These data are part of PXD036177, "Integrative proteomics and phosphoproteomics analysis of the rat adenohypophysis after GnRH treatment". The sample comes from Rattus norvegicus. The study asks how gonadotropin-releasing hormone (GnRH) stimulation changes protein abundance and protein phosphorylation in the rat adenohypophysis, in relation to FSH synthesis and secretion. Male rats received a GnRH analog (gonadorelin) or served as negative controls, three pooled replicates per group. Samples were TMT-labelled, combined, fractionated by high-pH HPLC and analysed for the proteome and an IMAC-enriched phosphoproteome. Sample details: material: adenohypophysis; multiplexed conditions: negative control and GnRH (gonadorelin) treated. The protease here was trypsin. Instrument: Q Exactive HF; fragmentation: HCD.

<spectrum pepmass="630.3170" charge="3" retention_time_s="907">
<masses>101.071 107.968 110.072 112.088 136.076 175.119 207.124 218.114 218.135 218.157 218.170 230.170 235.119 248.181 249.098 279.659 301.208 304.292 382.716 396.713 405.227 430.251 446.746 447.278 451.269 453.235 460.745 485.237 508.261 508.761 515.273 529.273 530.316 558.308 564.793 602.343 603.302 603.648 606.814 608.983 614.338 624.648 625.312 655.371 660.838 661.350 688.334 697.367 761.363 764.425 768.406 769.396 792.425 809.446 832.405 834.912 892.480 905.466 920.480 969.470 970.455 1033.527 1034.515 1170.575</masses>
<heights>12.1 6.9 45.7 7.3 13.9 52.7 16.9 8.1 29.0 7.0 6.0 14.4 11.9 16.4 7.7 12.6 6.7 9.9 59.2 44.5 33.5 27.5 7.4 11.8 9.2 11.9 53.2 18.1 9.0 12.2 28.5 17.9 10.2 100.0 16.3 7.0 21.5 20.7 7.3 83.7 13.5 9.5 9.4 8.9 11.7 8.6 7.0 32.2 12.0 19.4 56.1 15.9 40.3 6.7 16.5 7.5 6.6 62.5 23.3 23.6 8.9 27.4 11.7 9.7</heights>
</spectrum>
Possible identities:
1) [TMT6plex]-AEQPHQHAM[Oxidation]YYLR [near certain, 99%]
PTMs: a TMT 6/10/11-plex tag on the N-terminus and oxidation on M9; Monoisotopic mass: 1887.9253 Da; Precursor error: +2.1 ppm; Intensity explained: 68%; Bonds covered: 11 of 12; Protein: Insulin-degrading enzyme (Ide, P35559); Organism: Rattus norvegicus; Neutral mass: 1887.929 Da; Order taken from the database: Y11-L12
Fragment ions:
mz,ion
101.07,Q immonium
110.07,H immonium
112.09,R-NH3 immonium
136.08,Y immonium
175.12,y1
207.12,int(PH-CO)
230.17,intact tag
235.12,int(PH)
301.21,b1
396.71,b5(2+)
430.25,b2
451.27,y3
453.24,y7-CH4SO(2+)
460.75,b6(2+)
485.24,y7(2+)
529.27,b7(2+)
530.32,a3
558.31,b3
564.79,b8(2+)
608.98,p-CH4SO(3+)
614.34,y4
624.65,p-NH3(3+)
655.37,b4
697.37,y5-CH4SO
761.36,y5
764.43,a5
768.41,y6-CH4SO
792.43,b5
832.41,y6
905.47,y7-CH4SO
920.48,b6
969.47,y7
1033.53,y8-CH4SO